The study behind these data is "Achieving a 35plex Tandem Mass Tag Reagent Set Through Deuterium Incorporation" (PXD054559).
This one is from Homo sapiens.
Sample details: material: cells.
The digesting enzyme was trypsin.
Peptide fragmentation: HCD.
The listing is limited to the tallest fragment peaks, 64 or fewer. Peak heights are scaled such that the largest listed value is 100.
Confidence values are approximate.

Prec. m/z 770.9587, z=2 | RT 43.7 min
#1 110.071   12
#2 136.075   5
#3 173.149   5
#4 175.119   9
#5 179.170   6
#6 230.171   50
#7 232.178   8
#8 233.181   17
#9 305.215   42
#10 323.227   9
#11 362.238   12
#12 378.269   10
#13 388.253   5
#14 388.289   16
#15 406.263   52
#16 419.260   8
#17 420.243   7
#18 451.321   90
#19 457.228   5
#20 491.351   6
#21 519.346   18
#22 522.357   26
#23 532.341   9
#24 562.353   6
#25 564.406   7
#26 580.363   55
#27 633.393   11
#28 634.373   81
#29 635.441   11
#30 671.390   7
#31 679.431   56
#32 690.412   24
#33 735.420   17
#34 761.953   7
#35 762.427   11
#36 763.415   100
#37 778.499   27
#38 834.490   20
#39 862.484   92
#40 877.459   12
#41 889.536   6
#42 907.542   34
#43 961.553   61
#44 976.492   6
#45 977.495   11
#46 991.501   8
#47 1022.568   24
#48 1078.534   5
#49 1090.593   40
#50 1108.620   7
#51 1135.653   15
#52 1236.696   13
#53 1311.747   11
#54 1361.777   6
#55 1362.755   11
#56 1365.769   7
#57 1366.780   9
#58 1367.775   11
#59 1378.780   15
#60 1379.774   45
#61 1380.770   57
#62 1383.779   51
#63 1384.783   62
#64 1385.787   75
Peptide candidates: {"[TMTpro]-TIDEVVEK[TMTpro]": "99%"}
Modifications: a TMTpro tag on the N-terminus and a TMTpro tag on K8; Precursor error: +1.5 ppm; Share of listed intensity explained: 55%; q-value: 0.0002; From protein: Presequence protease, mitochondrial (PITRM1, Q5JRX3); Location: 411-418; Taxon: Homo sapiens; Neutral mass: 1539.903 Da; Stretches of unproven order: none
Identified fragments: 305.215 is whole tag, 378.269 is a1, 406.263 is b1, 451.321 is y1, 457.228 is internal-IDEV, 491.351 is a2, 519.346 is b2, 562.353 is y2-H2O, 580.363 is y2, 634.373 is b3, 679.431 is y3, 735.420 is a4, 761.953 is p-H2O^2, 763.415 is b4, 778.499 is y4, 834.490 is a5, 862.484 is b5, 889.536 is y5-H2O, 907.542 is y5, 961.553 is b6, 1022.568 is y6, 1090.593 is b7, 1135.653 is y7